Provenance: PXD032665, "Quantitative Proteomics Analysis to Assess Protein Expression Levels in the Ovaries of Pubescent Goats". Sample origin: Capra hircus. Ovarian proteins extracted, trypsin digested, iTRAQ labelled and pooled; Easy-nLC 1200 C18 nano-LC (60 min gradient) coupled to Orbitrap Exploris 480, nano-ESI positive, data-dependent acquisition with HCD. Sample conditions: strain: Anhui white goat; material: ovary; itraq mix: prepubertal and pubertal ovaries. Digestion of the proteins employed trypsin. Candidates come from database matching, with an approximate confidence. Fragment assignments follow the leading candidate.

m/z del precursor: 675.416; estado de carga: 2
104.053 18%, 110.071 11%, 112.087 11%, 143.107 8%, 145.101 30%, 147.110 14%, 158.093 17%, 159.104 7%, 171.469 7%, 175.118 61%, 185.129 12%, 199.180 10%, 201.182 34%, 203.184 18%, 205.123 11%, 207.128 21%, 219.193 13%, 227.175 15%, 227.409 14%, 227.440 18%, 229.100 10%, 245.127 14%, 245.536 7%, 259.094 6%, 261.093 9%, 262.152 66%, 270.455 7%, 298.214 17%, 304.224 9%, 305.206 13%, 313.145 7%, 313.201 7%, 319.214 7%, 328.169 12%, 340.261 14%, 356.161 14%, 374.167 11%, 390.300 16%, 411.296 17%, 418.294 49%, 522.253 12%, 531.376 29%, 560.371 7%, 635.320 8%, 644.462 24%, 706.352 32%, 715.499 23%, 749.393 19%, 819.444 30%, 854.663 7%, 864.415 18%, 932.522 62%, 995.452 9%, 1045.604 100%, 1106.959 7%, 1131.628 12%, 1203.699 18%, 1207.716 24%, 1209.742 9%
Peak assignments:
104.053: immonium M
112.087: immonium R-NH3
158.093: y1-NH3
175.118: y1
185.129: internal LA
199.180: internal LL-CO
227.175: internal LL
245.127: y2-NH3
262.152: y2
298.214: internal LLA
374.167: y3-NH3
390.300: a1
411.296: internal LLAI
418.294: b1
531.376: b2
635.320: y5
644.462: b3
706.352: y6
715.499: b4
819.444: y7
932.522: y8
Proposed sequence: [iTRAQ8plex]-LLLAIMESR (45%); or [iTRAQ8plex]-LLLALMESR (45%)
I/L variants: identical fragment masses.